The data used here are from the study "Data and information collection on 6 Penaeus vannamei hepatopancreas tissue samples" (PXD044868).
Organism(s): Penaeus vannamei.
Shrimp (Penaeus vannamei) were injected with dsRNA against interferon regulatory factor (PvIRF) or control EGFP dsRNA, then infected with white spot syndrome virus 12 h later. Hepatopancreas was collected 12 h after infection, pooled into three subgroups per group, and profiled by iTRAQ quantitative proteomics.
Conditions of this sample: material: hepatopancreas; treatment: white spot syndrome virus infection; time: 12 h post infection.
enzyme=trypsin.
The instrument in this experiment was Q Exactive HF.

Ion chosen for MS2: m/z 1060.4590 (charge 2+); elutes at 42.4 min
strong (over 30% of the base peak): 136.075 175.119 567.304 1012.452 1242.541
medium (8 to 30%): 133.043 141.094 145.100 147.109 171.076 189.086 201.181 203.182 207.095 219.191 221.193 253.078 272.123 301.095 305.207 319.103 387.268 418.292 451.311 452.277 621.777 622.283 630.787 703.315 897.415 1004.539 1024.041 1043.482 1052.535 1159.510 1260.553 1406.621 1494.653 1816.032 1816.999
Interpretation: (+304.21)-FDESNDFTYAC(+57.02)SATST
Est. probability: 99%
Modifications: an iTRAQ 8-plex tag on the N-terminus and carbamidomethylation on C11 | Chemical formula: C83[13C]7H130N21[15N]O35S | Bonds covered: 8 of 15 | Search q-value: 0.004 | Protein: Neuroglian (C7M84_016522, A0A3R7PG69) | Position in protein: 197-212 | Protein's organism: Penaeus vannamei | Neutral mass: 2118.903 Da | Peptide ends: one end was not made by the enzyme
Annotated peaks: 207.095 = y2 | 452.277 = b1 | 567.304 = b2 | 897.415 = b5 | 1012.452 = b6 | 1159.510 = b7 | 1260.553 = b8 | 1494.653 = b10 | 189.086 = y2-H2O | 1242.541 = b8-H2O | 301.095 = internal AC(+57.02)S-H2O | 319.103 = internal AC(+57.02)S | 133.043 = immonium C(cam) | 136.075 = immonium Y | 305.207 = whole tag